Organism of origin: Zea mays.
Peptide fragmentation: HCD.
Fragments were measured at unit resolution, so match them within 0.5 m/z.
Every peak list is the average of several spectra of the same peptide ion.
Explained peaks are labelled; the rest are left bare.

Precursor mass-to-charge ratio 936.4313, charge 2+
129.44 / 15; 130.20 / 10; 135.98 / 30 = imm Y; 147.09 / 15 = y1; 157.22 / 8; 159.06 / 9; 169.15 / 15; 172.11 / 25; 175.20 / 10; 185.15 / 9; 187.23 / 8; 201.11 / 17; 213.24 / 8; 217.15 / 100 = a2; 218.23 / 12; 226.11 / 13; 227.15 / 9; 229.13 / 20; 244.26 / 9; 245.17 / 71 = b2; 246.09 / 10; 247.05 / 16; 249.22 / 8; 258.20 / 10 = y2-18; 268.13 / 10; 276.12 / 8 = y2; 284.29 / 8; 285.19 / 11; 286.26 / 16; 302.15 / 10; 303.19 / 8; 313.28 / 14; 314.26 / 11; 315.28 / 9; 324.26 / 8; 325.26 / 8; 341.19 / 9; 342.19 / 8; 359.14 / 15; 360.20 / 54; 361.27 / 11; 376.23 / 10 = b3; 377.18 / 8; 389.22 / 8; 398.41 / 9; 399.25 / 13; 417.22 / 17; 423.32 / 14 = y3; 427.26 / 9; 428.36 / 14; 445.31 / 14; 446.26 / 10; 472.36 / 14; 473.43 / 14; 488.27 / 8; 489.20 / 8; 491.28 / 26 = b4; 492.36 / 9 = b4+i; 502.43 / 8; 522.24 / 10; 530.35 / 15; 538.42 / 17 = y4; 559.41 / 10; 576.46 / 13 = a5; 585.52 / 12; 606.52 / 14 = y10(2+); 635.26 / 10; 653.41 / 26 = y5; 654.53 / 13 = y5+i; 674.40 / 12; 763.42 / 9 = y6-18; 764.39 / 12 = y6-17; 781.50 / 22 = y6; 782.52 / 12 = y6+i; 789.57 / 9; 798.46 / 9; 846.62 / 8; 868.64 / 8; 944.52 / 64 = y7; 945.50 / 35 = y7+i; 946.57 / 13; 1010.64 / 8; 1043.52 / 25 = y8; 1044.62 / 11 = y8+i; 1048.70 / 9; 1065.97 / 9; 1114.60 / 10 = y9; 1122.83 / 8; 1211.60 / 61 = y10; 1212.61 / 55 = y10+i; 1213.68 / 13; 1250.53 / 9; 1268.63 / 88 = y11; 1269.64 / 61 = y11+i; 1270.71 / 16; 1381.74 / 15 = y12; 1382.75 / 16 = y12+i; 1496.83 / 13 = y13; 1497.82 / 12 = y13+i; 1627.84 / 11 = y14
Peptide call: MLMDLGPAVYQDDFEK (very strong)
Share of listed intensity explained: 54%; Order taken from the database: M1-L2